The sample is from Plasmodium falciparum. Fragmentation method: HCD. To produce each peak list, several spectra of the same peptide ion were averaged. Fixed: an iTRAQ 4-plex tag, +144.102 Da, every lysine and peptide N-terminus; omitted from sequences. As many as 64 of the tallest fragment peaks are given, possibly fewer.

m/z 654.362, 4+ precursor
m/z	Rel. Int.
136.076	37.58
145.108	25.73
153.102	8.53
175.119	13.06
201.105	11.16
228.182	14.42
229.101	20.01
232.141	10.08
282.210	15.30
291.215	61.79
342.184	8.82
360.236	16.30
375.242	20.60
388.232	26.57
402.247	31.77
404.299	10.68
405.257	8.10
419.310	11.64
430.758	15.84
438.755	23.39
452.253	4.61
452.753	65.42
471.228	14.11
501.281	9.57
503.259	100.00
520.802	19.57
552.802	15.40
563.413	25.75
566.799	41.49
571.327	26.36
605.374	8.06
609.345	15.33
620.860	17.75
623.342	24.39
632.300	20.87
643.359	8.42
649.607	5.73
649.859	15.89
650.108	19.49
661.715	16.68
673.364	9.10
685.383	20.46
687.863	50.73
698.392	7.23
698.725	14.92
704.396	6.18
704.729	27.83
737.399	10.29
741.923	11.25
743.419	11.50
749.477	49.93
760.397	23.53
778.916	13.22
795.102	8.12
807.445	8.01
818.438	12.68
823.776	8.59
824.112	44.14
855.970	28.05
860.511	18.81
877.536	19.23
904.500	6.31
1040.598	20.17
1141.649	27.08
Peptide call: SGVDEKPMIEVTYQGEKK
Est. probability: 99%
Modified residues: only the fixed ones
Elemental formula: C104[13C]12H192N26[15N]4O35S
Theoretical neutral mass: 2613.4171 Da
Explained intensity: 78%
Ions assigned: y1 = 291.22; y2 = 563.41; y2²⁺ = 282.21; y4 = 749.48; y4²⁺ = 375.24; y5 = 877.54; y6 = 1040.60; y6²⁺ = 520.80; y7 = 1141.65; y7²⁺ = 571.33; y8²⁺ = 620.86; y9²⁺ = 685.38; y10²⁺ = 741.92; y11²⁺ = 807.45; y12²⁺ = 855.97; y13³⁺ = 661.72; y14³⁺ = 704.73; y17³⁺ = 795.10; b1 = 232.14; b3 = 388.23; b4 = 503.26; b5 = 632.30; b6 = 904.50; b6²⁺ = 452.75; b7²⁺ = 501.28; b8²⁺ = 566.80; b9²⁺ = 623.34; b10²⁺ = 687.86; b11²⁺ = 737.40; y5-NH3 = 860.51; y5-NH3²⁺ = 430.76; b12-H2O²⁺ = 778.92; a3 = 360.24; precursor-H2O⁴⁺ = 649.86; precursor-NH3⁴⁺ = 650.11; int PM-CO = 201.11; int PM = 229.10; int PMI = 342.18; int EK = 402.25; int PMIE = 471.23; imm(Y) = 136.08; cleaved tag = 145.11